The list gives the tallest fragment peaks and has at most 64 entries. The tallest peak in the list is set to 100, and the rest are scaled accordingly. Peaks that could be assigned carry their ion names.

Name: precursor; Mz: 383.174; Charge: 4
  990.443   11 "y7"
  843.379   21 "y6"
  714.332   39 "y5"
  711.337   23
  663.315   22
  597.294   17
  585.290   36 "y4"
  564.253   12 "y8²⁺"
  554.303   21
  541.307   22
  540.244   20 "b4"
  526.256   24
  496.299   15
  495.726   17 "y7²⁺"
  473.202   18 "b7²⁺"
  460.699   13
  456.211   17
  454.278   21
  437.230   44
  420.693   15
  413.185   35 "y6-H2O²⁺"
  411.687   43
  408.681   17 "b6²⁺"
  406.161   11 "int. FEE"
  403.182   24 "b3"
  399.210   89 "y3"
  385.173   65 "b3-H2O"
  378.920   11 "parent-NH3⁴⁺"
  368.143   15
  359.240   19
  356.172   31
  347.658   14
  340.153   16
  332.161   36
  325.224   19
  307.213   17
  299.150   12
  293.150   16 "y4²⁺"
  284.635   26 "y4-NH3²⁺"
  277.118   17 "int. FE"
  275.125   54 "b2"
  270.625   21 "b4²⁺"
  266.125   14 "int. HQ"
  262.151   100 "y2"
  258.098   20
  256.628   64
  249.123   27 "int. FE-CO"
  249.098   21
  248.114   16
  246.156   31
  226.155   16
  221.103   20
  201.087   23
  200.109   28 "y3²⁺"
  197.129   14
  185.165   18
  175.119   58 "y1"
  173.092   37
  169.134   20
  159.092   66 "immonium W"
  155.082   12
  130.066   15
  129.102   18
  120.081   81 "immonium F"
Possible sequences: {"HHQHFEEWHSR": "99%"}
Elemental formula: C68H88N24O18
Backbone bonds with an ion: 9 of 10
Organism: Homo sapiens
Measured neutral mass: 1528.667 Da
Order not shown by the fragments: none

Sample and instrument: The sample under study is from Homo sapiens. Sample details: run type: fraction series; strain: HEK293; material: cells; dose: 250 µg peptide; fraction: 06. The digestion used trypsin. The experiment used HCD for fragmentation.